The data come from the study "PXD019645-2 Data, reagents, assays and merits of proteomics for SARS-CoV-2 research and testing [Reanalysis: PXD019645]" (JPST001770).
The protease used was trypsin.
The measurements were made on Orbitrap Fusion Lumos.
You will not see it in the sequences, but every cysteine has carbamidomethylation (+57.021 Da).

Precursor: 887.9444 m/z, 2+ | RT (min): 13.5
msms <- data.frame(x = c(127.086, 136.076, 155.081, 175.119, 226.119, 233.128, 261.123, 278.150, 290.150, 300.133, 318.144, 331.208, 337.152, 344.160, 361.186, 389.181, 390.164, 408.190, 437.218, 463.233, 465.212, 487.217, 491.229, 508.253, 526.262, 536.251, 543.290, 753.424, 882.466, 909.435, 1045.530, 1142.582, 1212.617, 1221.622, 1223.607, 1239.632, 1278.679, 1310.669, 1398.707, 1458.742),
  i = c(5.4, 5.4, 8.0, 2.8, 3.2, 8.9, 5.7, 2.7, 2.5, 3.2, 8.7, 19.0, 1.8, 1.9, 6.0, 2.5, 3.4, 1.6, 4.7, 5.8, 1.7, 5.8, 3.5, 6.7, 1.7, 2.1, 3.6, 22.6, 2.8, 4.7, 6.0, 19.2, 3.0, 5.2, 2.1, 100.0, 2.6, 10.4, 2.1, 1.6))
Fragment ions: y1 at 175.119, y3 at 331.208, y5 at 543.290, y7 at 753.424, y8 at 882.466, y9 at 1045.530, y10 at 1142.582, y11 at 1239.632, y12 at 1310.669, b2 at 155.081, b3 at 318.144, b4 at 465.212, b5 at 536.251, y5-NH3 at 526.262, y11-H2O at 1221.622, b3-H2O at 300.133, a2 at 127.086, a3 at 290.150, a4 at 437.218, a5 at 508.253, internal PY-CO at 233.128, internal PY at 261.123, internal PYE at 390.164, internal PYF at 408.190, internal PPYE at 487.217, Y immonium at 136.076
Top hit: GPYFAPPYEPLPDGVR - near certain, 99%
Modified residues: none
Chemical formula: C85H119N19O23
Precursor mass error: +0.9 ppm
Share of listed intensity explained: 86%
Cleavages seen: 11 of 15
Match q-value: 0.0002
Stretches of unproven order: G1-P2, P10-L11, P12-D13, G14-V15